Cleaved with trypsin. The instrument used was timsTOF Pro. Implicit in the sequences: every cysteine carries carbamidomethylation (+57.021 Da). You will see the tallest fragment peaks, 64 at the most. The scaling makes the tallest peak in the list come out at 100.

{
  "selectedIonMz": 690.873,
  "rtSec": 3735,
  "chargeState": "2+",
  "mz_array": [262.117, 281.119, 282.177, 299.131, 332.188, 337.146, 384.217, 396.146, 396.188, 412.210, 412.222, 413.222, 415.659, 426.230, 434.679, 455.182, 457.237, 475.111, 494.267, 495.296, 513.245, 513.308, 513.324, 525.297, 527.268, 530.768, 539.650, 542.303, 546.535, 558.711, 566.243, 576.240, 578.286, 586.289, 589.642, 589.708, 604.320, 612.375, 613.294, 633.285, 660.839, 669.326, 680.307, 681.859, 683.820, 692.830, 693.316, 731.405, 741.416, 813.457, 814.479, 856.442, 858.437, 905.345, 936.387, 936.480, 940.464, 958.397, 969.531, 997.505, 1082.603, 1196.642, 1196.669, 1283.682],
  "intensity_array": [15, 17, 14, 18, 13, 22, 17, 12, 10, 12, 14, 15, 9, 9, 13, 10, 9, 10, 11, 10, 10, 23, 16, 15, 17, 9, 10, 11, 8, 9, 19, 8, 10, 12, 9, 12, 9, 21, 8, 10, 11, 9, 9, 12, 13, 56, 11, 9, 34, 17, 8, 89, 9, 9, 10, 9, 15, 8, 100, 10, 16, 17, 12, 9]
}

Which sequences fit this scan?
PSNLLDEVQLPR (99%)

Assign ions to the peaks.
b3-H2O (281.119); b3 (299.131); a4 (384.217); b4 (412.210); y4-H2O (495.296); y4 (513.308); b5 (525.297); y5 (612.375); prec-H2O++ (681.859); y6 (741.416); y7 (856.442); y8 (969.531); y9 (1082.603); y10 (1196.642); y11 (1283.682)

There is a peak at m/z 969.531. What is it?
m/z 969.531 represents y8, namely the last 8 residues (LDEVQLPR), charge 1+.

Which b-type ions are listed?
b3, b4 and b5.

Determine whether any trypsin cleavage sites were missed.
The peptide contains none.